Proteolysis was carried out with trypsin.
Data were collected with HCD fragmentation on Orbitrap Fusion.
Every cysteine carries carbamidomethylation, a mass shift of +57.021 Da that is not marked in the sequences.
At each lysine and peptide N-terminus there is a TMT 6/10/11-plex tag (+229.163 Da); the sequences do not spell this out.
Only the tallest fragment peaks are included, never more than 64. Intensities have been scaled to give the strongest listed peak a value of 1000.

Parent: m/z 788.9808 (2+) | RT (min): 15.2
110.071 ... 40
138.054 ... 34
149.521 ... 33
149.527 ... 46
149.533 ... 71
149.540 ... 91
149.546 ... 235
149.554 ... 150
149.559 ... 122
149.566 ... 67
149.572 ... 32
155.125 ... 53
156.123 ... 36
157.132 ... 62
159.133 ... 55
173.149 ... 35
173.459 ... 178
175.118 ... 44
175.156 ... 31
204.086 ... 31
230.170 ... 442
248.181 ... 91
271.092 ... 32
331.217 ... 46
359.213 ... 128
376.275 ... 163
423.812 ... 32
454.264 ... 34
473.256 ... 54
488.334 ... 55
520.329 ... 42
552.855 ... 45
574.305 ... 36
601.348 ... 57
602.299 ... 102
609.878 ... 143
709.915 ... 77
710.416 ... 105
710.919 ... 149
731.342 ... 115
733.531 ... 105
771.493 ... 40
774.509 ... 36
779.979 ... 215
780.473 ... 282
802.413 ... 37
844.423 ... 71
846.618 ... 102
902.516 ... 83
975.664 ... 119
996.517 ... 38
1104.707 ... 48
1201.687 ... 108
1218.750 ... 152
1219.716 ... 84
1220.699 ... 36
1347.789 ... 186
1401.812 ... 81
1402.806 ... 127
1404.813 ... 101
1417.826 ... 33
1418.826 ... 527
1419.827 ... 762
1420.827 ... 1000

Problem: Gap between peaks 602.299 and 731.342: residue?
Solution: With a residue mass of 129.043, glutamate (E) matches the gap of 129.043.

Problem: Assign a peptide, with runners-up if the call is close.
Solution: ENEELKK
Match confidence: 99%

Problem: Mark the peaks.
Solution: 230.170 -> tag ion; 780.473 -> precursor-NH3^2+; 779.979 -> precursor-H2O^2+; 376.275 -> y1; 1218.750 -> y6; 609.878 -> y6^2+; 359.213 -> b1; 975.664 -> y4; 731.342 -> b4; 1201.687 -> b6; 733.531 -> y2; 602.299 -> b3; 846.618 -> y3; 844.423 -> b5; 601.348 -> b6^2+; 488.334 -> y4^2+; 473.256 -> b2; 1104.707 -> y5; 331.217 -> a1; 552.855 -> y5^2+; 574.305 -> a3

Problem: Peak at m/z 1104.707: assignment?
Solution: Ion y5 is the peak at m/z 1104.707: the last 5 residues (EELKK), charge 1+.